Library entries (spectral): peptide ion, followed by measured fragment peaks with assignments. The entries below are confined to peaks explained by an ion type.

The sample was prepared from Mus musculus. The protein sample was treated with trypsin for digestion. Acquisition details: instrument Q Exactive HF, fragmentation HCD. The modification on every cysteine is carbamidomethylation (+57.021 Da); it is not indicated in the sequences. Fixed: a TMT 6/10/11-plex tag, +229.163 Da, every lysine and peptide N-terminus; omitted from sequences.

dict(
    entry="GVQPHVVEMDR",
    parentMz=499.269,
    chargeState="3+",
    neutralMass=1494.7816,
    peak_list=[
    (514.3187, 999, "b(3)"),
    (386.2596, 629, "b(2)"),
    (175.1191, 561, "y(1)"),
    (207.1242, 414, "internal-PH-CO"),
    (649.2975, 318, "y(5)"),
    (358.2648, 245, "a(2)"),
    (748.3658, 238, "y(6)"),
    (287.1915, 179, "b(1)"),
    (486.3236, 179, "a(3)"),
    (235.1189, 177, "internal-PH"),
    (421.1861, 163, "y(3)"),
    (273.1193, 154, "y(2)-NH3"),
    (158.0925, 136, "y(1)-NH3"),
    (229.1184, 120, "internal-VE"),
    (230.1704, 117, "whole tag"),
    (550.2288, 99, "y(4)"),
    (374.7186, 82, "b(5)++"),
    (404.1596, 75, "y(3)-NH3"),
    (171.1492, 73, "internal-VV-CO"),
    (209.1396, 70, "internal-HV-CO"),
    (497.2920, 68, "b(3)-NH3"),
    (199.1442, 65, "internal-VV"),
    (237.1346, 58, "internal-HV"),
    (201.1234, 52, "internal-VE-CO"),
    (885.4255, 48, "y(7)"),
    (328.1868, 43, "internal-VVE"),
    (982.4761, 37, "y(8)"),
    (247.0748, 36, "internal-MD"),
    (290.1458, 29, "y(2)"),
    (533.2022, 27, "y(4)-NH3"),
    (334.1871, 24, "internal-PHV"),
    (532.2186, 24, "y(4)-H2O"),
    (748.4288, 24, "b(5)"),
    (259.1967, 23, "a(1)"),
    (720.4343, 21, "a(5)"),
    (611.3700, 21, "b(4)"),
    (157.1085, 21, "y(1)-H2O")
]
)
Confidence in the match: very strong, 99%

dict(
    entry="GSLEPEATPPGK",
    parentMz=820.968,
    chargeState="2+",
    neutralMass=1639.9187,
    peak_list=[
    (627.4033, 999, "y(4)"),
    (230.1704, 951, "whole tag"),
    (616.3510, 626, "b(4)"),
    (374.2238, 341, "b(2)"),
    (530.3502, 330, "y(3)"),
    (588.3553, 304, "a(4)"),
    (487.3080, 303, "b(3)"),
    (376.2753, 302, "y(1)"),
    (842.4447, 193, "b(6)"),
    (459.3135, 180, "a(3)"),
    (913.4844, 142, "b(7)"),
    (287.1910, 110, "b(1)"),
    (1014.5313, 69, "b(8)"),
    (346.2285, 65, "a(2)"),
    (227.1032, 61, "internal-EP"),
    (728.4500, 56, "y(5)"),
    (885.4885, 53, "a(7)"),
    (433.2982, 52, "y(2)"),
    (298.1403, 50, "internal-PEA"),
    (1026.5892, 50, "y(8) isotope"),
    (1025.5826, 40, "y(8)")
]
)
Confidence in the match: very strong, 99%

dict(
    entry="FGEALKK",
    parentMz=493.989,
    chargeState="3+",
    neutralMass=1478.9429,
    peak_list=[
    (230.1703, 999, "whole tag"),
    (376.2752, 231, "y(1)"),
    (634.3398, 143, "b(4)"),
    (563.3029, 127, "b(3)"),
    (120.0810, 101, "immonium F"),
    (349.2430, 83, "a(1)"),
    (747.4225, 67, "b(5)"),
    (377.2380, 63, "b(1)"),
    (535.3076, 55, "a(3)"),
    (552.3640, 45, "y(6)++"),
    (434.2602, 37, "b(2)")
]
)
Confidence in the match: very strong, 99%

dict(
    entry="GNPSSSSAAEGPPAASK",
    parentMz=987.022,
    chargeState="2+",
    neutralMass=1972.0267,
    peak_list=[
    (230.1703, 999, "whole tag"),
    (401.2340, 517, "b(2)"),
    (856.5090, 390, "y(7)"),
    (799.4881, 384, "y(6)"),
    (534.3446, 348, "y(3)"),
    (373.2399, 301, "a(2)"),
    (376.2759, 296, "y(1)"),
    (463.3074, 266, "y(2)"),
    (287.1917, 248, "b(1)"),
    (1117.5299, 243, "b(10)"),
    (702.4335, 237, "y(5)"),
    (1174.5526, 195, "b(11)"),
    (846.4144, 120, "b(7)"),
    (917.4501, 92, "b(8)"),
    (585.3196, 86, "b(4)"),
    (672.3517, 83, "b(5)"),
    (1572.8108, 67, "y(15)"),
    (1056.5842, 60, "y(9)"),
    (605.3820, 54, "y(4)"),
    (155.0814, 53, "internal-GP")
]
)
Confidence in the match: very strong, 99%